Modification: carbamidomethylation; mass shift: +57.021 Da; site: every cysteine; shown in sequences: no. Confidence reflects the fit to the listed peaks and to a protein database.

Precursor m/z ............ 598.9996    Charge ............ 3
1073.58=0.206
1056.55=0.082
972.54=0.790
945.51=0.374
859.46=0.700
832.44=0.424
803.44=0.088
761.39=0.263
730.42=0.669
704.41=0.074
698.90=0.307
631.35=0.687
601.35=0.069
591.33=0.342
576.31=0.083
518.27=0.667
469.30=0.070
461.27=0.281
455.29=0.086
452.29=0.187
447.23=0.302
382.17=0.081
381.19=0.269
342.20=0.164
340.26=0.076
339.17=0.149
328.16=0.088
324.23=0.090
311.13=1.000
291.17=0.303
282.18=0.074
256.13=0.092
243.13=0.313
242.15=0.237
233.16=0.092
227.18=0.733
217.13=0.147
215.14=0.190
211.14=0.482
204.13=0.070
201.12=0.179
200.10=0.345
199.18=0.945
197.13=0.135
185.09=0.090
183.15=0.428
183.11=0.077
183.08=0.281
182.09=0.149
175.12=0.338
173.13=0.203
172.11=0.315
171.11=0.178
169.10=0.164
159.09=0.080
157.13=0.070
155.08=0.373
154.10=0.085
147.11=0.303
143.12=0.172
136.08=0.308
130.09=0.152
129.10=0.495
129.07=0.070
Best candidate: QAQAPLIQLAYHGISGK (0.99)
Error: -1.0 ppm | Bond coverage: 11 of 16 | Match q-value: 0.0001 | Neutral mass: 1793.977 Da | Order taken from the database: Q1-A2, P5-I7, Y11-H12, G13-I14
Matched peaks:
1073.58=0.206 = y10
1056.55=0.082 = y10-NH3
972.54=0.790 = n/a
945.51=0.374 = y9
859.46=0.700 = n/a
832.44=0.424 = y8
803.44=0.088 = n/a
761.39=0.263 = y7
730.42=0.669 = n/a
704.41=0.074 = b7-H2O
698.90=0.307 = y13^2
631.35=0.687 = n/a
601.35=0.069 = n/a
591.33=0.342 = b6-H2O
576.31=0.083 = n/a
518.27=0.667 = n/a
469.30=0.070 = n/a
461.27=0.281 = y5
455.29=0.086 = n/a
452.29=0.187 = PLIQ internal
447.23=0.302 = n/a
382.17=0.081 = b4-NH3
381.19=0.269 = b4-H2O
342.20=0.164 = n/a
340.26=0.076 = n/a
339.17=0.149 = n/a
328.16=0.088 = b3
324.23=0.090 = PLI internal
311.13=1.000 = b3-NH3
291.17=0.303 = y3
282.18=0.074 = APL internal
256.13=0.092 = n/a
243.13=0.313 = n/a
242.15=0.237 = n/a
233.16=0.092 = n/a
227.18=0.733 = n/a
217.13=0.147 = n/a
215.14=0.190 = n/a
211.14=0.482 = n/a
204.13=0.070 = y2
201.12=0.179 = n/a
200.10=0.345 = b2
199.18=0.945 = n/a
197.13=0.135 = n/a
185.09=0.090 = n/a
183.15=0.428 = n/a
183.11=0.077 = n/a
183.08=0.281 = b2-NH3
182.09=0.149 = b2-H2O
175.12=0.338 = n/a
173.13=0.203 = n/a
172.11=0.315 = a2
171.11=0.178 = n/a
169.10=0.164 = n/a
159.09=0.080 = n/a
157.13=0.070 = n/a
155.08=0.373 = n/a
154.10=0.085 = n/a
147.11=0.303 = y1
143.12=0.172 = n/a
136.08=0.308 = immonium Y
130.09=0.152 = y1-NH3
129.10=0.495 = y1-H2O
129.07=0.070 = n/a
Apparently also in the isolation window: LLLEVLASQGR (2+), giving y1 175.12, b2 227.18, b3 340.26, y4 447.23, b4 469.30, y5 518.27, y6 631.35, y7 730.42, y8 859.46, y9 972.54

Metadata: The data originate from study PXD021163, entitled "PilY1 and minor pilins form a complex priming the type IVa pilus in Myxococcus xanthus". The origin of the sample is Myxococcus xanthus DK 1622. Sample details: strain: DK1622 derivative. The proteins underwent trypsin digestion. Instrument for these spectra: Q Exactive.